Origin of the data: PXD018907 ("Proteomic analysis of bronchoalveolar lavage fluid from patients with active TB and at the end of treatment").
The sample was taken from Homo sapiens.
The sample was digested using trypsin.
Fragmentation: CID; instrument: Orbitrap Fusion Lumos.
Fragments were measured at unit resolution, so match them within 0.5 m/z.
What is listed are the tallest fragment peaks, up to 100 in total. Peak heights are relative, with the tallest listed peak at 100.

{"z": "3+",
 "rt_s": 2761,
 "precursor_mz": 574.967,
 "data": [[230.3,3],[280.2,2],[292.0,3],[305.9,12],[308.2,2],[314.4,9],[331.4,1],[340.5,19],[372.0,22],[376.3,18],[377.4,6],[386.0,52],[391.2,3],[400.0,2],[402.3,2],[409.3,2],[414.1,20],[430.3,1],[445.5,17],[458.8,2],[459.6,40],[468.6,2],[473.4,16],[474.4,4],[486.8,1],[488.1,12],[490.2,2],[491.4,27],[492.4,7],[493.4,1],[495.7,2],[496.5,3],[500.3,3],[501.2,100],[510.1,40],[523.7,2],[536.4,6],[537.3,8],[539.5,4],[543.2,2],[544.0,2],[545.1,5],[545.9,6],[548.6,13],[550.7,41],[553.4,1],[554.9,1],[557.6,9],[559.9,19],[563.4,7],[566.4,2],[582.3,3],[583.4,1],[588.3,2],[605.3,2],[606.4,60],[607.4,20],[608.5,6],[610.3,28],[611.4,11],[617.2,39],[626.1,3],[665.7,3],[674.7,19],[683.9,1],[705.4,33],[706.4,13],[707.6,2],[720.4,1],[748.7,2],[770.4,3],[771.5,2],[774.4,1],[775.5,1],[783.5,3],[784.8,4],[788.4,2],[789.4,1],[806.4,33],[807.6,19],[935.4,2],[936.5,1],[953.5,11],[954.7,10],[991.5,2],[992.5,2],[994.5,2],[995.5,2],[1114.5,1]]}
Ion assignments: 305.9 -> b4(2+), 376.3 -> y1, 377.4 -> y1 iso1, 386.0 -> b5(2+), 402.3 -> b2, 459.6 -> b6(2+), 473.4 -> b3, 474.4 -> b3 iso1, 491.4 -> y2, 492.4 -> y2 iso1, 510.1 -> b7(2+), 557.6 -> y7(2+), 588.3 -> y3-H2O, 606.4 -> y3, 607.4 -> y3 iso1, 610.3 -> b4, 611.4 -> b4 iso1, 617.2 -> b9(2+), 626.1 -> y8(2+), 674.7 -> b10(2+), 705.4 -> y4, 706.4 -> y4 iso1, 770.4 -> b5, 806.4 -> y5, 807.6 -> y5 iso1, 953.5 -> y6
Peptide call: [TMT6plex]-TAAHC[Carbamidomethyl]FTVDDK[TMT6plex], probability 0.99
Modified residues: a TMT 6/10/11-plex tag on the N-terminus, carbamidomethylation on C5 and a TMT 6/10/11-plex tag on K11
Monoisotopic mass: 1721.8813 Da
Share of listed intensity explained: 56%
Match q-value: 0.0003
Protein's organism: Homo sapiens
Measured neutral mass: 1721.879 Da